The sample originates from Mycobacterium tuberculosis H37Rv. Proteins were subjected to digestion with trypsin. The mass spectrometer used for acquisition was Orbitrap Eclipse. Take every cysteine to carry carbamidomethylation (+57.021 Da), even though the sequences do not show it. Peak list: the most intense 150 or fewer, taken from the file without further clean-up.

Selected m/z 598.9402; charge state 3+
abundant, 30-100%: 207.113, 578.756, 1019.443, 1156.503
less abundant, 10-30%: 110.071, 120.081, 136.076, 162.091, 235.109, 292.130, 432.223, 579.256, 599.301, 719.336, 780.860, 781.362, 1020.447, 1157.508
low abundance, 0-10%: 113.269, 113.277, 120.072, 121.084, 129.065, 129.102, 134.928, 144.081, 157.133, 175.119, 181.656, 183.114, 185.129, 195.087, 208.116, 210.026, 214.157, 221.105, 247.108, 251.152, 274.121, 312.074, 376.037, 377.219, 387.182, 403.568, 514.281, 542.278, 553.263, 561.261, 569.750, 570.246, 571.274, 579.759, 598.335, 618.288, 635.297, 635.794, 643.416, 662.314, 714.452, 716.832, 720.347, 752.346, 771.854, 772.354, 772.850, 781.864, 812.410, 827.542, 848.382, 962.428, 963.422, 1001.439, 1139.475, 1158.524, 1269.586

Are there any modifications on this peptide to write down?
The answer is no.

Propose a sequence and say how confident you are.
SFGAYIHGNEGTEGAER (confidence 99%)

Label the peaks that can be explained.
207.113 -> a2; 1019.443 -> y10; 578.756 -> y11++; 1156.503 -> y11; 780.860 -> y15++; 136.076 -> Y immonium; 292.130 -> b3; 120.081 -> F immonium; 1020.447 -> y10 isotope; 579.256 -> y11++ isotope; 781.362 -> y15++ isotope; 1157.508 -> y11 isotope; 110.071 -> H immonium; 719.336 -> y7; 432.223 -> y4; 235.109 -> b2; 962.428 -> y9; 175.119 -> y1; 208.116 -> a2 isotope; 569.750 -> y11-H2O++; 561.261 -> y5; 848.382 -> y8; 771.854 -> y15-H2O++; 772.354 -> y15-H2O++ isotope; 716.832 -> y13++; 752.346 -> y14++; 1001.439 -> y10-H2O; 635.794 -> y12++ isotope; 1269.586 -> y12; 662.314 -> y6; 251.152 -> internal IH; 1139.475 -> y11-NH3; 195.087 -> internal HG; 635.297 -> y12++; 781.864 -> y15++ 2nd isotope; 772.850 -> y15-H2O++ 2nd isotope; 121.084 -> F immonium isotope; 579.759 -> y11++ 2nd isotope; 274.121 -> b3-H2O; 129.065 -> internal GA

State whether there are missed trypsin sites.
Missed sites: 0.